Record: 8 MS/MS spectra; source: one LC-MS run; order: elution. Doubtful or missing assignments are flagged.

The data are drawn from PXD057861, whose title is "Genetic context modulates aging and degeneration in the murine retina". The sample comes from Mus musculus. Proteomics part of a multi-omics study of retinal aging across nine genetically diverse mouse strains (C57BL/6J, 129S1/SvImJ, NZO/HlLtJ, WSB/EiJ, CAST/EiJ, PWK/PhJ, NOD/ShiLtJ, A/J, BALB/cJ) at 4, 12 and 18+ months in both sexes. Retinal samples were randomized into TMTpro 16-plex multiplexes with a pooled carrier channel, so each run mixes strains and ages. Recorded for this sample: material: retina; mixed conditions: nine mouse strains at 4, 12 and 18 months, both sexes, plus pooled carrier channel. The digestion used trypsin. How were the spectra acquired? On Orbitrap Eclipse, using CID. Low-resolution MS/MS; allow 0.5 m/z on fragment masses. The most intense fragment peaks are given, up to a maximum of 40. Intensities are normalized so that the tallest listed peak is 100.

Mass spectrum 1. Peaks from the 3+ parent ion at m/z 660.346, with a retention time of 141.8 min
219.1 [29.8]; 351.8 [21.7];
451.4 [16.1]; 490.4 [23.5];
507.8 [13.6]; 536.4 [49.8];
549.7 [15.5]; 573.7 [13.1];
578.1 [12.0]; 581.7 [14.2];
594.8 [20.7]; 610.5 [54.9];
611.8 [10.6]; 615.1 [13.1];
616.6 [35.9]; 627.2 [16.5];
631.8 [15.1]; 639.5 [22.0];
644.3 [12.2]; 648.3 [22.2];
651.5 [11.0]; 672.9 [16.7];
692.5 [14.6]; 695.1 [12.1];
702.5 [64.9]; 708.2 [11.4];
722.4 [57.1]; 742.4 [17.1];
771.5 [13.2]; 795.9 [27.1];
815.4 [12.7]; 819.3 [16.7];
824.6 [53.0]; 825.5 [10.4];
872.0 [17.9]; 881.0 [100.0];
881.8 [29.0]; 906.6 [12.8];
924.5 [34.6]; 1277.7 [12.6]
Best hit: [+304.2071]-ANPDPNTC[+57.0215]LGVFGLSL
Chance of being right: 90%
Competing matches: none found
Matched intensity: 57%
Protein match: Transformer-2 protein homolog alpha (Tra2a, Q6PFR5)
Protein's organism: Mus musculus
Peptide ends: one end was not made by the enzyme
Interpreted peaks:
219.1 [29.8] y2; 351.8 [21.7] b4++;
451.4 [16.1] n/a; 490.4 [23.5] b2;
507.8 [13.6] n/a; 536.4 [49.8] y5;
549.7 [15.5] n/a; 573.7 [13.1] n/a;
578.1 [12.0] n/a; 581.7 [14.2] n/a;
594.8 [20.7] n/a; 610.5 [54.9] n/a;
611.8 [10.6] n/a; 615.1 [13.1] n/a;
616.6 [35.9] n/a; 627.2 [16.5] n/a;
631.8 [15.1] n/a; 639.5 [22.0] n/a;
644.3 [12.2] b9++; 648.3 [22.2] n/a;
651.5 [11.0] n/a; 672.9 [16.7] b10++;
692.5 [14.6] y7; 695.1 [12.1] n/a;
702.5 [64.9] b4; 708.2 [11.4] n/a;
722.4 [57.1] b11++; 742.4 [17.1] n/a;
771.5 [13.2] a5; 795.9 [27.1] b12++;
815.4 [12.7] b13-H2O++; 819.3 [16.7] n/a;
824.6 [53.0] b13++; 825.5 [10.4] n/a;
872.0 [17.9] b14-H2O++; 881.0 [100.0] b14++;
881.8 [29.0] n/a; 906.6 [12.8] n/a;
924.5 [34.6] b15++; 1277.7 [12.6] y12

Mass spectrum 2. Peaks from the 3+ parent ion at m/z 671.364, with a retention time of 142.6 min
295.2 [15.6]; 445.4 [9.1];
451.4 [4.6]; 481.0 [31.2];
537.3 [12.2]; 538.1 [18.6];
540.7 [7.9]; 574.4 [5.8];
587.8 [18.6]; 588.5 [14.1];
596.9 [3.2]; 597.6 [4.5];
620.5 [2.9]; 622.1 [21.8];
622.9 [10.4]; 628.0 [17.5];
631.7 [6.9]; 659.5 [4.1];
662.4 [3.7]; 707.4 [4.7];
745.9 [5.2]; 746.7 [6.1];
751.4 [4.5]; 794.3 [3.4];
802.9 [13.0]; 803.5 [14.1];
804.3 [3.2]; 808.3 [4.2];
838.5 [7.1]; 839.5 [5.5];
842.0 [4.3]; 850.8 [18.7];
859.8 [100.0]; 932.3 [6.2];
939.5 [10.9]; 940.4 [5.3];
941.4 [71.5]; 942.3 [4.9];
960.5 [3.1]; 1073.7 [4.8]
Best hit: [+304.2071]-AVVGEEALTSDDLLYL
Chance of being right: 90%
Competing matches: none found
Matched intensity: 65%
Protein match: V-type proton ATPase subunit B, brain isoform (Atp6v1b2, P62814)
Protein's organism: Mus musculus
Peptide ends: one end was not made by the enzyme
Interpreted peaks:
295.2 [15.6] y2; 445.4 [9.1] b6++;
451.4 [4.6] n/a; 481.0 [31.2] b7++;
537.3 [12.2] b8++; 538.1 [18.6] n/a;
540.7 [7.9] n/a; 574.4 [5.8] b3;
587.8 [18.6] b9++; 588.5 [14.1] n/a;
596.9 [3.2] n/a; 597.6 [4.5] n/a;
620.5 [2.9] n/a; 622.1 [21.8] n/a;
622.9 [10.4] n/a; 628.0 [17.5] n/a;
631.7 [6.9] n/a; 659.5 [4.1] n/a;
662.4 [3.7] n/a; 707.4 [4.7] n/a;
745.9 [5.2] n/a; 746.7 [6.1] n/a;
751.4 [4.5] y6; 794.3 [3.4] n/a;
802.9 [13.0] b13++; 803.5 [14.1] n/a;
804.3 [3.2] n/a; 808.3 [4.2] n/a;
838.5 [7.1] y7; 839.5 [5.5] n/a;
842.0 [4.3] n/a; 850.8 [18.7] b14-H2O++;
859.8 [100.0] b14++; 932.3 [6.2] n/a;
939.5 [10.9] y8; 940.4 [5.3] y8 isotope;
941.4 [71.5] b15++; 942.3 [4.9] n/a;
960.5 [3.1] b7; 1073.7 [4.8] b8

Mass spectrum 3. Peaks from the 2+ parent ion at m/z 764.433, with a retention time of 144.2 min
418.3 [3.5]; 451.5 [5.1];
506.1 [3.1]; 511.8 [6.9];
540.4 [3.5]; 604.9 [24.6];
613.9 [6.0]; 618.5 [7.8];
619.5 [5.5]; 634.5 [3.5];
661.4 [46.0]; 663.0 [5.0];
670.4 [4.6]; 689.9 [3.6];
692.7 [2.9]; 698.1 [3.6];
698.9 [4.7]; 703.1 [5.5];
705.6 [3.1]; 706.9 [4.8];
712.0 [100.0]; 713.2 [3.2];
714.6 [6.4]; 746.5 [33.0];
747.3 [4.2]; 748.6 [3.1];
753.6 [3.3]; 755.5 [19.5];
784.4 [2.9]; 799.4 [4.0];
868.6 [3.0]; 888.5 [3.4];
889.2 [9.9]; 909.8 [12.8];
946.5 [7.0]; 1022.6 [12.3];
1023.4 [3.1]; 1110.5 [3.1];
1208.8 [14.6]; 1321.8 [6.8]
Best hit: [+304.2071]-LTVSGFLGELTS
Chance of being right: 99%
Competing matches: none found
Matched intensity: 18%
Protein match: S-arrestin (Sag, P20443)
Protein's organism: Mus musculus
Peptide ends: one end was not made by the enzyme
Interpreted peaks:
418.3 [3.5] b1; 451.5 [5.1] n/a;
506.1 [3.1] n/a; 511.8 [6.9] n/a;
540.4 [3.5] n/a; 604.9 [24.6] n/a;
613.9 [6.0] n/a; 618.5 [7.8] b3;
619.5 [5.5] n/a; 634.5 [3.5] n/a;
661.4 [46.0] n/a; 663.0 [5.0] n/a;
670.4 [4.6] n/a; 689.9 [3.6] n/a;
692.7 [2.9] n/a; 698.1 [3.6] n/a;
698.9 [4.7] n/a; 703.1 [5.5] n/a;
705.6 [3.1] b4; 706.9 [4.8] n/a;
712.0 [100.0] n/a; 713.2 [3.2] n/a;
714.6 [6.4] n/a; 746.5 [33.0] n/a;
747.3 [4.2] n/a; 748.6 [3.1] n/a;
753.6 [3.3] n/a; 755.5 [19.5] parent-H2O++;
784.4 [2.9] n/a; 799.4 [4.0] n/a;
868.6 [3.0] n/a; 888.5 [3.4] n/a;
889.2 [9.9] n/a; 909.8 [12.8] n/a;
946.5 [7.0] n/a; 1022.6 [12.3] b7;
1023.4 [3.1] b7 isotope; 1110.5 [3.1] y11;
1208.8 [14.6] b9; 1321.8 [6.8] b10

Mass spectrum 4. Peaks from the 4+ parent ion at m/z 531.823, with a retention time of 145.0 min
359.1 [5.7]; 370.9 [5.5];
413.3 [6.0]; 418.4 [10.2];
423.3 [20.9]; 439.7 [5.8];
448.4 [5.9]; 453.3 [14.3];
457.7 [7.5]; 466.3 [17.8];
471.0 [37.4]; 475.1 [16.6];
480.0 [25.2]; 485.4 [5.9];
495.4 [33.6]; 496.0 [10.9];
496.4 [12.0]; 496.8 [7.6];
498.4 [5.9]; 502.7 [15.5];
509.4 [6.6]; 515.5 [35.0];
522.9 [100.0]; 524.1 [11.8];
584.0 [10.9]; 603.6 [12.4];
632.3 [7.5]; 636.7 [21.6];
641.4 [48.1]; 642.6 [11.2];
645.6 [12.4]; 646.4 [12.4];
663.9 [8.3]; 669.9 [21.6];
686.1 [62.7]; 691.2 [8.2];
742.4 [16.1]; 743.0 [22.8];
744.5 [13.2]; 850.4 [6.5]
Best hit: [+304.2071]-LLGGVTIAQGGVLPNIQAV
Chance of being right: 60%
Competing matches: none of these (confidence 40%)
Interpreted peaks:
359.1 [5.7] n/a; 370.9 [5.5] n/a;
413.3 [6.0] y4-NH3; 418.4 [10.2] b1;
423.3 [20.9] n/a; 439.7 [5.8] n/a;
448.4 [5.9] n/a; 453.3 [14.3] n/a;
457.7 [7.5] n/a; 466.3 [17.8] n/a;
471.0 [37.4] n/a; 475.1 [16.6] n/a;
480.0 [25.2] n/a; 485.4 [5.9] n/a;
495.4 [33.6] n/a; 496.0 [10.9] n/a;
496.4 [12.0] n/a; 496.8 [7.6] n/a;
498.4 [5.9] n/a; 502.7 [15.5] n/a;
509.4 [6.6] n/a; 515.5 [35.0] b8++;
522.9 [100.0] n/a; 524.1 [11.8] n/a;
584.0 [10.9] n/a; 603.6 [12.4] n/a;
632.3 [7.5] n/a; 636.7 [21.6] b11++;
641.4 [48.1] y6; 642.6 [11.2] y6 isotope;
645.6 [12.4] b4; 646.4 [12.4] n/a;
663.9 [8.3] n/a; 669.9 [21.6] n/a;
686.1 [62.7] b12++; 691.2 [8.2] n/a;
742.4 [16.1] b13++; 743.0 [22.8] n/a;
744.5 [13.2] b5; 850.4 [6.5] n/a

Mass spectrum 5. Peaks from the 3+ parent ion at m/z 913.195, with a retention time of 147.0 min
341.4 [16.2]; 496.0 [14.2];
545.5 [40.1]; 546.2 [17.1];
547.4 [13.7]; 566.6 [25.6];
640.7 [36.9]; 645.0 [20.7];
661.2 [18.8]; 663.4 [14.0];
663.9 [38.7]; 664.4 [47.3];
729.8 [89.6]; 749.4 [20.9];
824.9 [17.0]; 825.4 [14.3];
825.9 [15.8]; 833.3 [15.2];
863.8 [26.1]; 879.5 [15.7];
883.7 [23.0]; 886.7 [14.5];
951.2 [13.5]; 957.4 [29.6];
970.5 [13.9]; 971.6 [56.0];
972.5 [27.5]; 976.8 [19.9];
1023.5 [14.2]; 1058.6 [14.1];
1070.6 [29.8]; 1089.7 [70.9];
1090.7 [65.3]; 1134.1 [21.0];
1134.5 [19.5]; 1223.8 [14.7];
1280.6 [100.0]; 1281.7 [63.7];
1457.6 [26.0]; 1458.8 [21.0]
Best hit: [+304.2071]-AIMELNLPTGIPIVYELDK[+304.2071]
Chance of being right: 90%
Competing matches: none found
Matched intensity: 53%
Protein match: Phosphoglycerate mutase 1 (Pgam1, Q9DBJ1)
Protein's organism: Mus musculus
Peptide ends: one end was not made by the enzyme
Interpreted peaks:
341.4 [16.2] n/a; 496.0 [14.2] n/a;
545.5 [40.1] b7++; 546.2 [17.1] n/a;
547.4 [13.7] n/a; 566.6 [25.6] y2;
640.7 [36.9] n/a; 645.0 [20.7] n/a;
661.2 [18.8] n/a; 663.4 [14.0] n/a;
663.9 [38.7] b10-H2O++; 664.4 [47.3] n/a;
729.8 [89.6] b11++; 749.4 [20.9] b4;
824.9 [17.0] y12++; 825.4 [14.3] n/a;
825.9 [15.8] n/a; 833.3 [15.2] n/a;
863.8 [26.1] n/a; 879.5 [15.7] n/a;
883.7 [23.0] n/a; 886.7 [14.5] n/a;
951.2 [13.5] n/a; 957.4 [29.6] n/a;
970.5 [13.9] n/a; 971.6 [56.0] y5;
972.5 [27.5] y5 isotope; 976.8 [19.9] b6;
1023.5 [14.2] n/a; 1058.6 [14.1] n/a;
1070.6 [29.8] y6; 1089.7 [70.9] b7;
1090.7 [65.3] n/a; 1134.1 [21.0] n/a;
1134.5 [19.5] n/a; 1223.8 [14.7] n/a;
1280.6 [100.0] y8; 1281.7 [63.7] y8 isotope;
1457.6 [26.0] b11; 1458.8 [21.0] n/a

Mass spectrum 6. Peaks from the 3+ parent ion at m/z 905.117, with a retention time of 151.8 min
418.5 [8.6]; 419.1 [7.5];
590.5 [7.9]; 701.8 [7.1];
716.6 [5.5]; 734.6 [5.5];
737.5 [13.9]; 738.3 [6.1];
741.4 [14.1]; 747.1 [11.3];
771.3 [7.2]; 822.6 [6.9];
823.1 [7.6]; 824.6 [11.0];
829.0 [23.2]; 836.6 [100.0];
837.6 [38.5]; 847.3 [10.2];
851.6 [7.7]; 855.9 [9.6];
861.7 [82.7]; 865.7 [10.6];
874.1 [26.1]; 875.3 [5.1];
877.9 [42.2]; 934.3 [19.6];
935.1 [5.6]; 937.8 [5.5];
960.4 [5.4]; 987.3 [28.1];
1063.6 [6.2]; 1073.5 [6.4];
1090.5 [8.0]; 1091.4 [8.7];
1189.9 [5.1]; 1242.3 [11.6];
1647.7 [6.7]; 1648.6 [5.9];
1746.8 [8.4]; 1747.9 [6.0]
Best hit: [+304.2071]-ITAFVPNDGC[+57.0215]LNFIEENDEVL
Chance of being right: 90%
Competing matches: none found
Matched intensity: 45%
Protein match: Small ribosomal subunit protein uS12 (Rps23, P62267)
Protein's organism: Mus musculus
Peptide ends: one end was not made by the enzyme
Interpreted peaks:
418.5 [8.6] b1; 419.1 [7.5] n/a;
590.5 [7.9] b3; 701.8 [7.1] n/a;
716.6 [5.5] n/a; 734.6 [5.5] n/a;
737.5 [13.9] b4; 738.3 [6.1] n/a;
741.4 [14.1] n/a; 747.1 [11.3] b11++;
771.3 [7.2] n/a; 822.6 [6.9] n/a;
823.1 [7.6] n/a; 824.6 [11.0] n/a;
829.0 [23.2] n/a; 836.6 [100.0] b5;
837.6 [38.5] b5 isotope; 847.3 [10.2] y7;
851.6 [7.7] n/a; 855.9 [9.6] n/a;
861.7 [82.7] n/a; 865.7 [10.6] n/a;
874.1 [26.1] n/a; 875.3 [5.1] n/a;
877.9 [42.2] b13++; 934.3 [19.6] b14++;
935.1 [5.6] n/a; 937.8 [5.5] n/a;
960.4 [5.4] y8; 987.3 [28.1] n/a;
1063.6 [6.2] n/a; 1073.5 [6.4] n/a;
1090.5 [8.0] y9-NH3; 1091.4 [8.7] n/a;
1189.9 [5.1] n/a; 1242.3 [11.6] b19++;
1647.7 [6.7] n/a; 1648.6 [5.9] n/a;
1746.8 [8.4] n/a; 1747.9 [6.0] n/a

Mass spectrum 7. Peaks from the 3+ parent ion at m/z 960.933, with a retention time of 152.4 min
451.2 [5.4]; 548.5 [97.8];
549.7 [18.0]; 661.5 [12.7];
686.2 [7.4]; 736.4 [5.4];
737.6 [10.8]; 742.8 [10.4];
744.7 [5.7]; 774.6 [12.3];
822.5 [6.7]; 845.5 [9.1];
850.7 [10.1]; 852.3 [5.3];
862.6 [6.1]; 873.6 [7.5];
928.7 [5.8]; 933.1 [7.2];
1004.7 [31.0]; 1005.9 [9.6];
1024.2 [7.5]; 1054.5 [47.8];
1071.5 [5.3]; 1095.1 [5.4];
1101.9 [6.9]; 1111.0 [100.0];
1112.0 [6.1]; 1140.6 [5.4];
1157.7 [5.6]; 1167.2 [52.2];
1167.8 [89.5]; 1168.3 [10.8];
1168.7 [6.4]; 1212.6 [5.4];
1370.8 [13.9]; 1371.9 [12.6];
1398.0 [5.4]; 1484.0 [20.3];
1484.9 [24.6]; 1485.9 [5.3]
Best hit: [+304.2071]-LLGGVTIAQGGVLPN[+0.9840]IQAVLLPK[+304.2071]
Chance of being right: 75%
Competing matches: [+304.2071]-LLGGVTIAQGGVLPNIQ[+0.9840]AVLLPK[+304.2071] (confidence 5%); none of these (confidence 20%)
Interpreted peaks under the best match:
451.2 [5.4] n/a; 548.5 [97.8] y2;
549.7 [18.0] y2 isotope; 661.5 [12.7] y3;
686.2 [7.4] b12++; 736.4 [5.4] n/a;
737.6 [10.8] n/a; 742.8 [10.4] b13++;
744.7 [5.7] b5; 774.6 [12.3] y4;
822.5 [6.7] n/a; 845.5 [9.1] b6;
850.7 [10.1] n/a; 852.3 [5.3] n/a;
862.6 [6.1] y14++; 873.6 [7.5] y5;
928.7 [5.8] n/a; 933.1 [7.2] n/a;
1004.7 [31.0] b18++; 1005.9 [9.6] n/a;
1024.2 [7.5] n/a; 1054.5 [47.8] b19++;
1071.5 [5.3] n/a; 1095.1 [5.4] n/a;
1101.9 [6.9] b20-H2O++; 1111.0 [100.0] b20++;
1112.0 [6.1] n/a; 1140.6 [5.4] n/a;
1157.7 [5.6] b9; 1167.2 [52.2] b21++;
1167.8 [89.5] n/a; 1168.3 [10.8] n/a;
1168.7 [6.4] n/a; 1212.6 [5.4] n/a;
1370.8 [13.9] b12; 1371.9 [12.6] b12 isotope;
1398.0 [5.4] y10; 1484.0 [20.3] b13;
1484.9 [24.6] n/a; 1485.9 [5.3] n/a

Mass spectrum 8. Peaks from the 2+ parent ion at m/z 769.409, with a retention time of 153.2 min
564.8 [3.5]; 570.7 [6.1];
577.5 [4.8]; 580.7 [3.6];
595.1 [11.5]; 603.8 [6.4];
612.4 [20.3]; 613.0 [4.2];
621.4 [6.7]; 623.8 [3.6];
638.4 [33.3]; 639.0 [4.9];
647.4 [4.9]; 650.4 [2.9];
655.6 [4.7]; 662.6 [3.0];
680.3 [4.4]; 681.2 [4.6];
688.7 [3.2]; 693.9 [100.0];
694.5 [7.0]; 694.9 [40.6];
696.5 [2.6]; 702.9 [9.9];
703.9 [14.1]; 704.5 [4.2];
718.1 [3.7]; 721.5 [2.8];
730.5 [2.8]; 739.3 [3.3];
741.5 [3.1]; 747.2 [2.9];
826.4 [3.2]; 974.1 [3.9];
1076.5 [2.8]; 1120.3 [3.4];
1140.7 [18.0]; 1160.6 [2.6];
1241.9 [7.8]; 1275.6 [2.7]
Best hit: [+304.2071]-LTFVDFLTYD
Chance of being right: 70%
Competing matches: none of these (confidence 30%)
Interpreted peaks:
564.8 [3.5] n/a; 570.7 [6.1] n/a;
577.5 [4.8] n/a; 580.7 [3.6] n/a;
595.1 [11.5] n/a; 603.8 [6.4] n/a;
612.4 [20.3] n/a; 613.0 [4.2] n/a;
621.4 [6.7] n/a; 623.8 [3.6] n/a;
638.4 [33.3] a3; 639.0 [4.9] n/a;
647.4 [4.9] n/a; 650.4 [2.9] n/a;
655.6 [4.7] n/a; 662.6 [3.0] n/a;
680.3 [4.4] n/a; 681.2 [4.6] n/a;
688.7 [3.2] n/a; 693.9 [100.0] n/a;
694.5 [7.0] n/a; 694.9 [40.6] n/a;
696.5 [2.6] n/a; 702.9 [9.9] n/a;
703.9 [14.1] n/a; 704.5 [4.2] n/a;
718.1 [3.7] n/a; 721.5 [2.8] n/a;
730.5 [2.8] n/a; 739.3 [3.3] n/a;
741.5 [3.1] n/a; 747.2 [2.9] n/a;
826.4 [3.2] n/a; 974.1 [3.9] n/a;
1076.5 [2.8] n/a; 1120.3 [3.4] n/a;
1140.7 [18.0] b7; 1160.6 [2.6] n/a;
1241.9 [7.8] b8; 1275.6 [2.7] n/a